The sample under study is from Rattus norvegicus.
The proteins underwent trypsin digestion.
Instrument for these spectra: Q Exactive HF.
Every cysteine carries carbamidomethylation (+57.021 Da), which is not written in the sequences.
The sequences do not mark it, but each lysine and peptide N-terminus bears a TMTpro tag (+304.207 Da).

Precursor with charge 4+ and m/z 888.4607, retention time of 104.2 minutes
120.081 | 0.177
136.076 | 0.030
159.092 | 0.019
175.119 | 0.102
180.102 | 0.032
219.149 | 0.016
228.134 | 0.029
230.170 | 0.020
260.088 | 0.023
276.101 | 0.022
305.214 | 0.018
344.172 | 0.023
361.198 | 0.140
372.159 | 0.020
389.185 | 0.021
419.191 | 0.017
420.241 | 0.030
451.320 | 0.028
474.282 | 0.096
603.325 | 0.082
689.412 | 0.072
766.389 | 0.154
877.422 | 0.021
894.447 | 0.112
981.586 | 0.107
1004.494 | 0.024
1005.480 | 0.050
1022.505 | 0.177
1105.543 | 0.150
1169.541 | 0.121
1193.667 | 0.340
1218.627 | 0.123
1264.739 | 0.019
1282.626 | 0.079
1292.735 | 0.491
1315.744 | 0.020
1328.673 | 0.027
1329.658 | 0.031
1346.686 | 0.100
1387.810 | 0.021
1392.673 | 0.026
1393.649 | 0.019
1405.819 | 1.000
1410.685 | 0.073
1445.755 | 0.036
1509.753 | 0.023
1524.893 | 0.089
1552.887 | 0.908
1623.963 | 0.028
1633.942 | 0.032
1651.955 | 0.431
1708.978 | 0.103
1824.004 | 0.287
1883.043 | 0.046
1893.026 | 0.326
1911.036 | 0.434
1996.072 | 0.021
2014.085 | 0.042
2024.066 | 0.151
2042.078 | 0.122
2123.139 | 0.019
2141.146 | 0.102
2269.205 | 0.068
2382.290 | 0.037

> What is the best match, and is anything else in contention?
DKEPDVLFVGDSMVQLM[Oxidation]QQYEIWR - 0.99

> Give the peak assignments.
175.12 = y_1 | 361.20 = y_2 | 474.28 = y_3 | 603.33 = y_4 | 766.39 = y_5 | 894.45 = y_6 | 1022.51 = y_7 | 1169.54 = y_8 | 1282.63 = y_9 | 1410.69 = y_10 | 1509.75 = y_11 | 420.24 = b_1 | 981.59 = b_3 | 1193.67 = b_5 | 1292.74 = b_6 | 1405.82 = b_7 | 1552.89 = b_8 | 1651.96 = b_9 | 1708.98 = b_10 | 1824.00 = b_11 | 1911.04 = b_12 | 2042.08 = b_13 | 2141.15 = b_14 | 2269.21 = b_15 | 2382.29 = b_16 | 344.17 = y_2-NH3 | 877.42 = y_6-NH3 | 1004.49 = y_7-H2O | 1005.48 = y_7-NH3 | 1105.54 = y_8-CH4SO | 1218.63 = y_9-CH4SO | 1346.69 = y_10-CH4SO | 1392.67 = y_10-H2O | 1393.65 = y_10-NH3 | 1445.76 = y_11-CH4SO | 1387.81 = b_7-H2O | 1633.94 = b_9-H2O | 1893.03 = b_12-H2O | 2024.07 = b_13-H2O | 2123.14 = b_14-H2O | 1264.74 = a_6 | 1524.89 = a_8 | 1623.96 = a_9 | 1883.04 = a_12 | 2014.09 = a_13 | 228.13 = internal-VQ | 260.09 = internal-GDS | 276.10 = internal-M[Oxidation]Q | 389.19 = internal-QLM[Oxidation] | 419.19 = internal-FVGD | 120.08 = F immonium | 136.08 = Y immonium | 159.09 = W immonium | 305.21 = intact tag

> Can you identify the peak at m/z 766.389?
You are looking at y_5 at m/z 766.389, which corresponds to the last 5 residues (YEIWR), charge 1+.